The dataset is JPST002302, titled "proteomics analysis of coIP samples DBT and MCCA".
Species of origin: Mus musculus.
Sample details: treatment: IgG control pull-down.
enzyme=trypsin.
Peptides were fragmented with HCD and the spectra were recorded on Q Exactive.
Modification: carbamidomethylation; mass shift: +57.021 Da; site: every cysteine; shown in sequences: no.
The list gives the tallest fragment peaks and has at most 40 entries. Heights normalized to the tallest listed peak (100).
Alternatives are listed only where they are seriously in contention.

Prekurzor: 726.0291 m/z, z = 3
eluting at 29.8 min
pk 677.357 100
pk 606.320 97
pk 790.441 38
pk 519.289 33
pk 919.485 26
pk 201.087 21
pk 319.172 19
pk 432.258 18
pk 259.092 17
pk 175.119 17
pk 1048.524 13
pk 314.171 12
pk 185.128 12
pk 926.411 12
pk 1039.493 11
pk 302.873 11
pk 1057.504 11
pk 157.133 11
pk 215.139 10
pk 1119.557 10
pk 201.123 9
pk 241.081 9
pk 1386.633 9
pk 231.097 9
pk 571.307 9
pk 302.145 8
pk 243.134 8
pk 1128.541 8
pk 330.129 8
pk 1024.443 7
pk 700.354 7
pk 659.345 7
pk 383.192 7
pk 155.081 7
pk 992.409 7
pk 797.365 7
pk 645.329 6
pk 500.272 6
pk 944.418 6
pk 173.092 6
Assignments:
175.119  y1 +R
319.172  y3 +SG
432.258  y4 +L
519.289  y5 +S
606.320  y6 +S
677.357  y7 +A
790.441  y8 +L
919.485  y9 +E
1048.524  y10 +E
1119.557  y11 +A
201.087  b2 +Q(deam)A
944.418  b8
1057.504  b9 +L
1128.541  b10 +A
1386.633  b12 +EE
302.145  y3-NH3
659.345  y7-H2O
797.365  b7-H2O
926.411  b8-H2O
1039.493  b9-H2O
173.092  a2
157.133  internal LA-CO
185.128  internal LA
201.123  internal SL
215.139  internal LE-CO
231.097  internal EE-CO
241.081  internal EE-H2O
243.134  internal LE
259.092  internal EE
314.171  internal ELA
330.129  internal AEE
500.272  internal LEKE
Best hit: Q(deam)ADLEKEELAEELASSLSGR
Reliability: 0.98
Lower-ranked matches: none
Calculated monoisotopic mass: 2175.0543 Da; Precursor mass error: +5.1 ppm; Intensity explained: 90%; Bonds covered: 12 of 19; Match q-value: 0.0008; From protein: Myosin-11 (Myh11, O08638); Protein positions: 1705-1724; Order taken from the database: Q1-A2, D3-E8, S18-G19